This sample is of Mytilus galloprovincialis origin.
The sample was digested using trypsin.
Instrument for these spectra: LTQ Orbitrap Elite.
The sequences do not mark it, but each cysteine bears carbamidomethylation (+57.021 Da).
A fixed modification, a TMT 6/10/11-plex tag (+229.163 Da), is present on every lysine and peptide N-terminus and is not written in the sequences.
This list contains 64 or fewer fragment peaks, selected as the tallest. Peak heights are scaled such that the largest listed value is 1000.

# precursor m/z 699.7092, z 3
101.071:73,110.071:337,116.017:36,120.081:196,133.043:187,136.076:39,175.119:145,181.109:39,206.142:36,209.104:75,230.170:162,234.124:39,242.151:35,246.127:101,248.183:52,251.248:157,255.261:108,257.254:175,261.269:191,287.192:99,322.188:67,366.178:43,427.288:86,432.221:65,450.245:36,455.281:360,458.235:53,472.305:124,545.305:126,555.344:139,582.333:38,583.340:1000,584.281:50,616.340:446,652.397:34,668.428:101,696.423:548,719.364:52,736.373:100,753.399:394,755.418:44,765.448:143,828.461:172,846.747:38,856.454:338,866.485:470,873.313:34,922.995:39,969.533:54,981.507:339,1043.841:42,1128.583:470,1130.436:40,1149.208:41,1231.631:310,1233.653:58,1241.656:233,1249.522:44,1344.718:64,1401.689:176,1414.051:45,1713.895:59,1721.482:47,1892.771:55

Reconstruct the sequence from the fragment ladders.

A neutral mass of 2096.106 Da follows from the precursor at m/z 699.7092 with charge 3+.

We read the y series from the C-terminus, starting from water plus a proton (19.018):
y1 175.119: +156.101 = R
y3 432.221: +257.102 = a gap that could be A + W, or C(+57.02) + P, or E + Q
y4 545.305: +113.084 = L/I
y5 616.340: +71.035 = A
y6 753.399: +137.059 = H
y7 866.485: +113.086 = L/I
y8 981.507: +115.022 = D
y9 1128.583: +147.076 = F
y10 1241.656: +113.073 = L/I
y11 1401.689: +160.033 = C(+57.02)
Going from the last y ion to the whole peptide (MH+): 695.42 = unidentified residues

b series, N-terminal residue first, counted from a proton (1.007):
b1 287.192: +286.185 = G with the terminal +229.16
b3 455.281: +168.089 = a gap that could be A + P
b4 583.340: +128.059 = Q
b5 696.423: +113.083 = L/I
b6 856.454: +160.031 = C(+57.02)
b7 969.533: +113.079 = L/I
b9 1231.631: +262.098 = a gap that could be D + F, or M + M
b10 1344.718: +113.087 = L/I

These singly charged ions give only part of the sequence: G<168.089>QLCLFDLHAL<257.102>R. L is written for L/I.

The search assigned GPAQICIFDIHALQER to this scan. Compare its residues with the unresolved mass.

PA weighs 168.090, for the gap of 168.089.
QE weighs 257.101, for the gap of 257.102.
Whole peptide: calculated 2096.104 Da, measured 2096.106.

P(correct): 0.99
Marked peaks:
ion	m/z
immonium Q	101.071
immonium H	110.071
immonium F	120.081
immonium C(cam)	133.043
y1	175.119
HA-28 internal	181.109
HA internal	209.104
cleaved tag	230.170
QI internal	242.151
b1	287.192
IHA internal	322.188
DIH internal	366.178
a3	427.288
y3	432.221
HALQ internal	450.245
b3	455.281
y4	545.305
a4	555.344
b4	583.340
y5	616.340
a5	668.428
b5	696.423
y6-17	736.373
y6	753.399
a6	828.461
b6	856.454
y7	866.485
b7	969.533
y8	981.507
y9	1128.583
b9	1231.631
y10	1241.656
b10	1344.718
y11	1401.689